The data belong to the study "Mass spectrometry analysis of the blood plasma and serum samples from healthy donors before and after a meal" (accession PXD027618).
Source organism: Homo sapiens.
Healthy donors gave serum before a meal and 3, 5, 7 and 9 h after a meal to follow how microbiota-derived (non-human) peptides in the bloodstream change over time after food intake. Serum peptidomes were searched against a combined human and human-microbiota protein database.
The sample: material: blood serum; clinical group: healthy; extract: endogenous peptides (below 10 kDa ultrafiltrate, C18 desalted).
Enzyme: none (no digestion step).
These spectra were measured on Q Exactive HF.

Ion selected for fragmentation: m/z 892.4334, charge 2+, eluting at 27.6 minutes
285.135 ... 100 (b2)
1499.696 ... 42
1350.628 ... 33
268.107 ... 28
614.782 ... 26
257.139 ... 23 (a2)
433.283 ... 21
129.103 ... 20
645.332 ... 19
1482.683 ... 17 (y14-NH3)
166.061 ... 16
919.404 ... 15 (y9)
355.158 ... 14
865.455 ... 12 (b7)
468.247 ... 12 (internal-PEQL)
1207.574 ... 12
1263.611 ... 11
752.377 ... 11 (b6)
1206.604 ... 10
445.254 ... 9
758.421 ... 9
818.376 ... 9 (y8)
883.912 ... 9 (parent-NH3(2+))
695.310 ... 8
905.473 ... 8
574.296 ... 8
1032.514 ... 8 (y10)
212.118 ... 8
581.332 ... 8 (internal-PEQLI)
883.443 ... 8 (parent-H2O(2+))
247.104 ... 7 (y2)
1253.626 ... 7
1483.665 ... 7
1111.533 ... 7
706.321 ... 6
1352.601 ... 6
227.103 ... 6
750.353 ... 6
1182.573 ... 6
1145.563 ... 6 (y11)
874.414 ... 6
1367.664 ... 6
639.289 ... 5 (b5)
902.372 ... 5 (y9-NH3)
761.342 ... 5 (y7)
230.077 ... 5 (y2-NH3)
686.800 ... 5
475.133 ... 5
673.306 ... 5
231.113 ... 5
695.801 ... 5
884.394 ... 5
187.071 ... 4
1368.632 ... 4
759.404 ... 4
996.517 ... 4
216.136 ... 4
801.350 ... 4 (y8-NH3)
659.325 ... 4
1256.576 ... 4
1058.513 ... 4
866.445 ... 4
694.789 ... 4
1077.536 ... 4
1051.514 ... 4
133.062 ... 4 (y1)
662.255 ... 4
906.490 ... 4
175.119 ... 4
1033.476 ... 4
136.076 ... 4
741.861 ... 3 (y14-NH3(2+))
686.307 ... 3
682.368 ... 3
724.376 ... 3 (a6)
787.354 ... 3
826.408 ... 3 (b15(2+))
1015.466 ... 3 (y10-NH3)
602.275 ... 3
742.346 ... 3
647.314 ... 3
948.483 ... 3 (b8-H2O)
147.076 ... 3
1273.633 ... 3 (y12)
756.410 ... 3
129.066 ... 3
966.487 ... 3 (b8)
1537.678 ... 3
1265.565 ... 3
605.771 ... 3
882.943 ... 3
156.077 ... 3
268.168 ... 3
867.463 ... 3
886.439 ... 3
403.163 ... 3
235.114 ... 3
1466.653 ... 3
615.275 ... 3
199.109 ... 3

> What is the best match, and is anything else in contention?
1) FHPEQLITGKEDAANN | 0.99

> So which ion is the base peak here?
The peak at m/z 285.135 is assigned to b2, which represents the first 2 residues (FH), charge 1+.